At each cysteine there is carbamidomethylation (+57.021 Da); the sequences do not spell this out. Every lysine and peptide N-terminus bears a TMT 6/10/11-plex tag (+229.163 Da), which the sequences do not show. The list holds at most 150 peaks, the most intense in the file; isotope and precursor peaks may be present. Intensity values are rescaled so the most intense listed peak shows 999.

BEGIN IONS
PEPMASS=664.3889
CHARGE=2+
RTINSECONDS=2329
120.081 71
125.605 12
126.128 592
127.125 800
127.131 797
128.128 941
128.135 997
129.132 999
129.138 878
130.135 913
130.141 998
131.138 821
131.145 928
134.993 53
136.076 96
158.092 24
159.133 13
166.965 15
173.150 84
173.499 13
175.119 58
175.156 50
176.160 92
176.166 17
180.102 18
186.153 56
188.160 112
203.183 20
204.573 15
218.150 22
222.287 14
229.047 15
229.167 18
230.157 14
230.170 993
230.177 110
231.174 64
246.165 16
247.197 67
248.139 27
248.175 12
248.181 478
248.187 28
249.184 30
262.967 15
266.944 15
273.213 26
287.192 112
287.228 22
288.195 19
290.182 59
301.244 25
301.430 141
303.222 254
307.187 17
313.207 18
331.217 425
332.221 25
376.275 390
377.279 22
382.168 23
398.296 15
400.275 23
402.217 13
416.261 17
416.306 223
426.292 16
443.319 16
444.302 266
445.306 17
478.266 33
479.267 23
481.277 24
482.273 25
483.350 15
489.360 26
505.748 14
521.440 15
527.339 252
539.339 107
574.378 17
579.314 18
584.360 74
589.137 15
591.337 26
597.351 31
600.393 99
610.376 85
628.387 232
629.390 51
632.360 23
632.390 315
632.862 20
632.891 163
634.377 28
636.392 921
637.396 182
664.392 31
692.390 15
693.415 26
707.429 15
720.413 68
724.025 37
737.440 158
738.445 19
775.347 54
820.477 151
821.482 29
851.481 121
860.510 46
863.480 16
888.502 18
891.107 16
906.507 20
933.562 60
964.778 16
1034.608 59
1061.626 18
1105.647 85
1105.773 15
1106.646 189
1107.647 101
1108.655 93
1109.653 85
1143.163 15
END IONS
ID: TLM(ox)TPYK [99%]
Chemical formula: C55[13C]8H104N10[15N]2O16S | Precursor error: +0.7 ppm | Bonds covered: 6 of 6 | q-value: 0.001 | Protein: NMDA receptor synaptonuclear signaling and neuronal migration factor (Nsmf, Q99NF2) | Protein's organism: Mus musculus | Measured neutral mass: 1326.763 Da
Marked peaks: 129.132 [reporter]; 130.141 [reporter]; 128.135 [reporter]; 230.170 [intact tag]; 128.128 [reporter]; 131.145 [reporter]; 636.392 [y3]; 130.135 [reporter]; 129.138 [reporter]; 131.138 [reporter]; 127.125 [reporter]; 127.131 [reporter]; 126.128 [reporter]; 331.217 [b1]; 376.275 [y1]; 632.390 [parent-CH4SO^2]; 444.302 [b2]; 303.222 [a1]; 527.339 [b3-CH4SO]; 628.387 [b4-CH4SO]; 416.306 [a2]; 637.396 [y3+i]; 632.891 [parent-CH4SO^2+i]; 737.440 [y4]; 820.477 [y5-CH4SO]; 539.339 [y2]; 136.076 [immonium Y]; 720.413 [y4-NH3]; 231.174 [intact tag+i]; 933.562 [y6-CH4SO]; 629.390 [b4-CH4SO+i]; 664.392 [parent^2]; 821.482 [y5-CH4SO+i]; 591.337 [b3]; 332.221 [b1+i]; 377.279 [y1+i]; 738.445 [y4+i]; 888.502 [b6-CH4SO]; 445.306 [b2+i]; 426.292 [b2-H2O]; 692.390 [b4]

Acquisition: The analysed material came from Mus musculus. Experimental condition: run type: fraction series; material: hippocampus; time: 12 months of age; extract: RIPA-insoluble fraction (8 M urea, 2% SDS); tmt mix: wild type and N40K transgenic; fraction: 32. Protein cleavage by trypsin. Spectra from Q Exactive HF, fragmentation method HCD.